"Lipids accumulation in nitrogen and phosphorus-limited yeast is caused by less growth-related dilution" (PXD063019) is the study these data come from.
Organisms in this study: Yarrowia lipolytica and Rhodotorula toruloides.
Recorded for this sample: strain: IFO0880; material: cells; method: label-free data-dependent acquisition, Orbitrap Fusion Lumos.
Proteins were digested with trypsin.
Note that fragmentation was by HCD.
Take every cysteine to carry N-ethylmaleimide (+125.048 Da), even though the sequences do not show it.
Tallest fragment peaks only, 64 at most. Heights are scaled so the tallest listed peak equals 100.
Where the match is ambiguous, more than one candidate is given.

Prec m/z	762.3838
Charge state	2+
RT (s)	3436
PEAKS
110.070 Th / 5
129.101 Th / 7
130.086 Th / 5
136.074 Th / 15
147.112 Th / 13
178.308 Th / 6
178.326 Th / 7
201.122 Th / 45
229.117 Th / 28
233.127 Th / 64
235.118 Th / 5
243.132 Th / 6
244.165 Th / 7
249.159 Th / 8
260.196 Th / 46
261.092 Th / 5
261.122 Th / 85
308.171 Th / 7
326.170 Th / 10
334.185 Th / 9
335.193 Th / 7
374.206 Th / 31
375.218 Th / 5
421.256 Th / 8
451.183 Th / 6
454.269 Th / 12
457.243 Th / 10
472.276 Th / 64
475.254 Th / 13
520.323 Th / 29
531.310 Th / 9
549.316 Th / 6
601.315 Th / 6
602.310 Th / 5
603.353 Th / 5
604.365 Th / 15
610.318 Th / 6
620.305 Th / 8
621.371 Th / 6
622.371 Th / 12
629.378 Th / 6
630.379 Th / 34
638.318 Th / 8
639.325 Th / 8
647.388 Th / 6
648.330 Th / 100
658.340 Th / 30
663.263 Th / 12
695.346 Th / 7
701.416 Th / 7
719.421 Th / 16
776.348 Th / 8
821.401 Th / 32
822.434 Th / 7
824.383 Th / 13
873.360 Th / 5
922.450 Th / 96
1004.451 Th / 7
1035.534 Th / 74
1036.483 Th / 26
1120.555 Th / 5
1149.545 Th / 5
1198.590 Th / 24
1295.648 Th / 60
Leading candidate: VEPYITYGEPN(deam)LK
Confidence in the match: 99%
Elemental formula: C71H106N14O23
Calculated monoisotopic mass: 1522.7555 Da
Matched intensity: 71%
Cleavages seen: 11 of 12
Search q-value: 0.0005
Observed mass: 1522.753 Da
Marked peaks:
147.11	y1
260.20	y2
375.22	y3
472.28	y4
601.32	y5
658.34	y6
821.40	y7
922.45	y8
1035.53	y9
1198.59	y10
1295.65	y11
648.33	y11++
229.12	b2
326.17	b3
602.31	b5
1149.55	b10
129.10	y1-H2O
130.09	y1-NH3
639.33	y11-H2O++
201.12	a2
233.13	internal PY-CO
261.12	internal PY
374.21	internal PYI
451.18	internal TYGE
475.25	internal PYIT
638.32	internal PYITY
136.07	Y immonium